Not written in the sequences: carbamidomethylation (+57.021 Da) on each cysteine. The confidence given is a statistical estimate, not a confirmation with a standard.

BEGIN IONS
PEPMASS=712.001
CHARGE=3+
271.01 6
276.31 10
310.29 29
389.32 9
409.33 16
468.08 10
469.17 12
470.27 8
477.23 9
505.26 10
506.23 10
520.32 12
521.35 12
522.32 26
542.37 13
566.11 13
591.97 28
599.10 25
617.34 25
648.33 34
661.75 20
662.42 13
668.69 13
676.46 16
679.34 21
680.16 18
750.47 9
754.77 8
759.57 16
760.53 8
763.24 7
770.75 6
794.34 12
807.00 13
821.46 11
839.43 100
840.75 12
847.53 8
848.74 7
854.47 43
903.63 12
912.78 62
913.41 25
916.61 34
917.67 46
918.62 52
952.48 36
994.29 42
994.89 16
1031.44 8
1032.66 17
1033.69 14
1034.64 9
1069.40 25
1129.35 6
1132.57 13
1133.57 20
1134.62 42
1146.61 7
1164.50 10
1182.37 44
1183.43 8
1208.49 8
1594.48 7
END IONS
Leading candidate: ELQDMSSYDLLDDSIVYK [90%]
Modified residues: none
Formula: C93H144N20O35S
Intensity explained: 48%
Cleavages seen: 8 of 17
Protein match: DNA integrity scanning protein DisA (disA, P37573)
Organism: Bacillus subtilis
Precursor neutral mass: 2132.981 Da
Explained peaks: 839.43 [y7], 912.78 [b16 2+], 1182.37 [b10], 854.47 [b15-H2O 2+], 994.29 [b17 2+], 952.48 [y8], 648.33 [b11 2+], 310.29 [y2], 591.97 [b10 2+], 522.32 [y4], 617.34 [b5], 1069.40 [b9], 759.57 [y13 2+], 409.33 [y3], 807.00 [b14 2+], 469.17 [b4-NH3], 821.46 [y7-H2O], 505.26 [y4-NH3], 1164.50 [b10-H2O], 750.47 [y13-H2O 2+], 1183.43 [b10 isotope]

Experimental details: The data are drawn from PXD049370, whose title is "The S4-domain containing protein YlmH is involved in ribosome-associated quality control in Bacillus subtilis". Sampled organism(s): Bacillus subtilis subsp. subtilis str. 168. Experimental condition: strain: 168; material: cells; medium: LB; extract: anti-FLAG affinity pull-down, in-gel tryptic digest. Digestion protease: trypsin. The mass spectrometer used for acquisition was Q Exactive Plus. Fragments were measured at unit resolution, so match them within 0.5 m/z.